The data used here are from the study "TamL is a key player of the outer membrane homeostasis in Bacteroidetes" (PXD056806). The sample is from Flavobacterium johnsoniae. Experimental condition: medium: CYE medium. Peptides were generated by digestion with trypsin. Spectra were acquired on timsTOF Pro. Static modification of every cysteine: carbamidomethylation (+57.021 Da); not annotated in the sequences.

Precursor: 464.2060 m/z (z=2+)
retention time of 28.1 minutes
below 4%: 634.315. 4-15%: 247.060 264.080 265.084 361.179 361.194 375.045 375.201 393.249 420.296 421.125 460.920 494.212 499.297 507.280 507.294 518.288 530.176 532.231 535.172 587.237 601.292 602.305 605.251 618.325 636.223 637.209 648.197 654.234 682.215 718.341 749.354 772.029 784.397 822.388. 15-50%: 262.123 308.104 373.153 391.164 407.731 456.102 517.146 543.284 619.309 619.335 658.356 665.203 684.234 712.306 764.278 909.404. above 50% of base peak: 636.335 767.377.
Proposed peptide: CMENFVK (secure)
Modifications: only the fixed ones | Theoretical neutral mass: 926.3990 Da | Intensity explained: 44% | Bonds covered: 4 of 6 | Measured neutral mass: 926.397 Da | Order taken from the database: F5-K7
Peak assignments: 264.080 -> a2; 373.153 -> internal ENF-18; 391.164 -> internal ENF; 393.249 -> y3; 421.125 -> b3; 507.294 -> y4; 517.146 -> b4-18; 535.172 -> b4; 618.325 -> y5-18; 619.309 -> y5-17; 636.335 -> y5; 665.203 -> b5-17; 764.278 -> b6-17; 767.377 -> y6